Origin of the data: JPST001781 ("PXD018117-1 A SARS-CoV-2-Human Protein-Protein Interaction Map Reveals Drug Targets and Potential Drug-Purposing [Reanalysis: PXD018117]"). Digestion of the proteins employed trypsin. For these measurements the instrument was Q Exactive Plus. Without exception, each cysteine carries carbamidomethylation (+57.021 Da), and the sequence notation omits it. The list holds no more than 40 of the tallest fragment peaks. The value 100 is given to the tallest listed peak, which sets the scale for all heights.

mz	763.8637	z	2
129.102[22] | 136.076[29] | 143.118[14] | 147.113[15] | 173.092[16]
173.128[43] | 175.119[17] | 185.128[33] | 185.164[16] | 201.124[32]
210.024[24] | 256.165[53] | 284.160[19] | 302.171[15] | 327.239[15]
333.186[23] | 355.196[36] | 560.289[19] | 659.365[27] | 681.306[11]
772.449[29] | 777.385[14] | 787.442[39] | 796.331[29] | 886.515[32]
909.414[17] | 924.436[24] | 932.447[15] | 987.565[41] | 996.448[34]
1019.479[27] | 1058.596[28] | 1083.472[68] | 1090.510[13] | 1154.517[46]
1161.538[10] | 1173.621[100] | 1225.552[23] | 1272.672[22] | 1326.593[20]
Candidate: SLTAASSLDDM[Oxidation]LMR - 0.60; alternatively SLTAASSLDDMLM[Oxidation]R - 0.40
The doubt is over which residue is modified.
Neutral mass: 1525.713 Da
Peak labels, assuming the first:
  173.13 a2
  175.12 y1
  201.12 b2
  284.16 b3-H2O
  302.17 b3
  355.20 b4-H2O
  681.31 y5
  796.33 y6
  909.41 y7
  932.45 y8-CH4SO
  996.45 y8
  1019.48 y9-CH4SO
  1083.47 y9
  1154.52 y10
  1225.55 y11
  1326.59 y12